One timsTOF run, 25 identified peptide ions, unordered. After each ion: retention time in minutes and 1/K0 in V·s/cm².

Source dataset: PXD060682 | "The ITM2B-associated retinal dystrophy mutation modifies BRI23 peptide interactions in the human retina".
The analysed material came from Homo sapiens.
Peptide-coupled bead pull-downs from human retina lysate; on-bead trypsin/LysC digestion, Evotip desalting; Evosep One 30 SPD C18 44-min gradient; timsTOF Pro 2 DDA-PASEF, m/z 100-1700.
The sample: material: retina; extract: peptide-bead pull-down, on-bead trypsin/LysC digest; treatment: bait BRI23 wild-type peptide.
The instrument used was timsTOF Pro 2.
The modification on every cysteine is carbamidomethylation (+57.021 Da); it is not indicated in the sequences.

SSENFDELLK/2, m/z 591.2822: 29.0 min, 1/K0 0.903
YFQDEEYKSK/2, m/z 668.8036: 10.3 min, 1/K0 0.982
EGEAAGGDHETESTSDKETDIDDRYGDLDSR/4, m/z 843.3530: 14.7 min, 1/K0 1.012
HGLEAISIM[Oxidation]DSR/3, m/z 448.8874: 26.2 min, 1/K0 0.794
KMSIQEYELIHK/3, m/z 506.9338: 21.2 min, 1/K0 0.799
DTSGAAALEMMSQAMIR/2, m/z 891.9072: 42.1 min, 1/K0 1.211
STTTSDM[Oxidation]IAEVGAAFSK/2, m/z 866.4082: 30.7 min, 1/K0 1.087
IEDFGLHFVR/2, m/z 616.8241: 31.6 min, 1/K0 0.961
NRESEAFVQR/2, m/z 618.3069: 9.3 min, 1/K0 0.932
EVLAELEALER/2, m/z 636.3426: 36.6 min, 1/K0 0.950
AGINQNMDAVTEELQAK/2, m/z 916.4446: 30.8 min, 1/K0 1.145
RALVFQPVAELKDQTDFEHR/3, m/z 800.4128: 30.0 min, 1/K0 1.044
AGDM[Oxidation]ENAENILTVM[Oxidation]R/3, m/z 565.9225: 35.9 min, 1/K0 0.828
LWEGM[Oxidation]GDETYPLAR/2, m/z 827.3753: 32.6 min, 1/K0 1.068
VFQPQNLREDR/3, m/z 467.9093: 15.0 min, 1/K0 0.782
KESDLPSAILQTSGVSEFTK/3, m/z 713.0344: 34.6 min, 1/K0 0.974
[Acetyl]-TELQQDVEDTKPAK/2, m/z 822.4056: 20.6 min, 1/K0 1.096
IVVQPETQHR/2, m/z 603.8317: 9.1 min, 1/K0 0.919
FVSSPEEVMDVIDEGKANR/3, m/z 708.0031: 36.0 min, 1/K0 0.977
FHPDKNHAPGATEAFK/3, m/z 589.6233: 10.2 min, 1/K0 0.840
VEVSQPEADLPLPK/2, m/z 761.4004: 29.2 min, 1/K0 1.048
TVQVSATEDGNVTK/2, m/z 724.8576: 11.2 min, 1/K0 0.994
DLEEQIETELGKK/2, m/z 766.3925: 34.5 min, 1/K0 1.068
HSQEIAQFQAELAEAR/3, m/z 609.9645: 29.9 min, 1/K0 0.906
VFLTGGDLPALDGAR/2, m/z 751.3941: 35.4 min, 1/K0 1.041